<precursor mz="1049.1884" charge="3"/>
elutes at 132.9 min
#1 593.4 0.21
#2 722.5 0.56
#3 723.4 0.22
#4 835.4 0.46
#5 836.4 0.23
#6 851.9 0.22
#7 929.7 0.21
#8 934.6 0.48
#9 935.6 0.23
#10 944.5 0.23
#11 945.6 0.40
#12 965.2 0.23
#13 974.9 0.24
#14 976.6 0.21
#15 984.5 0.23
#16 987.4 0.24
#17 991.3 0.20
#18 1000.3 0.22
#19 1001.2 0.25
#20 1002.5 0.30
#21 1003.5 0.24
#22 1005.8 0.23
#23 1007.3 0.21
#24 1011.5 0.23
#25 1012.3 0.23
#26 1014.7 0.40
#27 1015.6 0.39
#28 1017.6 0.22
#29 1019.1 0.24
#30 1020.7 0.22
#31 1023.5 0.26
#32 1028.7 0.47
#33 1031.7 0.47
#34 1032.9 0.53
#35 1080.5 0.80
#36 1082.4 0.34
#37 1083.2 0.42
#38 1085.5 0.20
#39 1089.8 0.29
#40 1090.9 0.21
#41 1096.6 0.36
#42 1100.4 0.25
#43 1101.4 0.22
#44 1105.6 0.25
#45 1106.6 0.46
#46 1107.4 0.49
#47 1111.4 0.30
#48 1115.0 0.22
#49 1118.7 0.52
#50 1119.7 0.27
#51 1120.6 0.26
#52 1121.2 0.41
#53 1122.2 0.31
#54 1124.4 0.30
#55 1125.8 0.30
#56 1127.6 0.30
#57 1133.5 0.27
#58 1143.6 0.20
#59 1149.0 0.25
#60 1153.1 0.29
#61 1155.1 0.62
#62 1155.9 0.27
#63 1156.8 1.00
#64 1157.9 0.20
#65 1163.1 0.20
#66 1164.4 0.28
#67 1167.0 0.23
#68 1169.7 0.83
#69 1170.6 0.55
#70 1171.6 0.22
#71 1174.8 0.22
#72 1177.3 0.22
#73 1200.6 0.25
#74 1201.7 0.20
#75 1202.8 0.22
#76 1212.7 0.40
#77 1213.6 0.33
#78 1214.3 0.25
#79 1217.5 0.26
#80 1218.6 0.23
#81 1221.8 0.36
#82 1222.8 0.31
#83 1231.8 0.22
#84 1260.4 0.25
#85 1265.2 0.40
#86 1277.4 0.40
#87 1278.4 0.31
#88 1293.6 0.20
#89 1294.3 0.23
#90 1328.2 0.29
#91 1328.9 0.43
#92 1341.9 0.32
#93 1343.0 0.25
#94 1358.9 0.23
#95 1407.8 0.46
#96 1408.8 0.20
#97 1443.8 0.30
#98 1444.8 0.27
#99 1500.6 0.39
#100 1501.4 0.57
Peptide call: MANLMGIEFHGELPSTEAVALVLEEMWK [0.99]
Modifications: none
Chemical formula: C141H221N33O42S3
Error: +3.2 ppm
Organism: Homo sapiens
Observed mass: 3144.543 Da
Stretches of unproven order: M1-L4, G6-E8, F9-L13, P14-E17, A20-L21, M26-W27
Ion assignments: 722.5 (y(5)) | 1118.7 (y(9)) | 934.6 (y(7)) | 835.4 (y(6)) | 1106.6 (b(21) 2+) | 1014.7 (b(19) 2+) | 1277.4 (b(24) 2+) | 1212.7 (b(23) 2+) | 1500.6 (b(27) 2+) | 1341.9 (b(25) 2+) | 1443.8 (b(13)) | 1444.8 (b(13) isotope) | 1119.7 (y(9) isotope) | 836.4 (y(6) isotope) | 1358.9 (y(24) 2+) | 965.2 (b(18) 2+) | 935.6 (y(7) isotope) | 1005.8 (b(19)-H2O 2+ or y(27) 3+) | 723.4 (y(5) isotope) | 929.7 (b(17) 2+) | 593.4 (y(4)) | 1293.6 (y(23) 2+) | 1143.6 (y(20) 2+)

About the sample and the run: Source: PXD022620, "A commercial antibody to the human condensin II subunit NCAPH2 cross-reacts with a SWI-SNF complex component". Sample source (organism): Homo sapiens. Cleavage enzyme: trypsin. Ions fragmented via CID. Low-resolution MS/MS; allow 0.5 m/z on fragment masses.